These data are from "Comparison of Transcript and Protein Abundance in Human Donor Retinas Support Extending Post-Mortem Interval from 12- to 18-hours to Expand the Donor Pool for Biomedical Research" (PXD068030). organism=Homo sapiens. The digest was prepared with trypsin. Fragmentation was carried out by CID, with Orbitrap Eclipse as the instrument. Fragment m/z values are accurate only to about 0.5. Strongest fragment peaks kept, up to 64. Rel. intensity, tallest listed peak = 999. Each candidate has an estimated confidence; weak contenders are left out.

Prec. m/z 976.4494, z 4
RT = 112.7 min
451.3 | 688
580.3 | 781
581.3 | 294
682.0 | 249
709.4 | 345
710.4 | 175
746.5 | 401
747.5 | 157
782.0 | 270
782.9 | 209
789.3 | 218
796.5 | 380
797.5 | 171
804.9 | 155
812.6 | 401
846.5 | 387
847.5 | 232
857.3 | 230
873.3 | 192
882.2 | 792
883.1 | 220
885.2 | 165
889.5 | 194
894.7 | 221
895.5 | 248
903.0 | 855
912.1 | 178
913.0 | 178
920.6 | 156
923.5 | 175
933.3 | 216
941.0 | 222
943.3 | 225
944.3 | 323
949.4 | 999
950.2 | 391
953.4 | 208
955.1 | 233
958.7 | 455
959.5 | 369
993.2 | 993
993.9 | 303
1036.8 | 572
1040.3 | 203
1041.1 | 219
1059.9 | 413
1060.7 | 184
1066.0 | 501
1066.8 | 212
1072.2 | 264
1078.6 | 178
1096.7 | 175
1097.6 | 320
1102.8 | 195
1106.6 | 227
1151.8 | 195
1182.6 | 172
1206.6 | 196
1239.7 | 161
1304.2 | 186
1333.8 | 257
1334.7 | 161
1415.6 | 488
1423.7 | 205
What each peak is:
mz,ion
882.2,b13++
580.3,y2
451.3,y1
796.5,y4
709.4,y3
581.3,y2 isotope
1106.6,y15++
943.3,y5
1206.6,y17++
710.4,y3 isotope
797.5,y4 isotope
Peptide: [TMTpro]-AQQYYFDAAEAEAWMSEQELYMM[Oxidation]SEEK[TMTpro]
Match probability: 0.65
Could also be: [TMTpro]-AQQYYFDAAEAEAWMSEQELYM[Oxidation]MSEEK[TMTpro] (0.20); [TMTpro]-AQQYYFDAAEAEAWM[Oxidation]SEQELYMMSEEK[TMTpro] (0.05)
Too few site-determining ions to place the modification firmly.
From protein: Spectrin beta chain, non-erythrocytic 1 (SPTBN1, Q01082) | Taxon: Homo sapiens | Observed mass: 3901.768 Da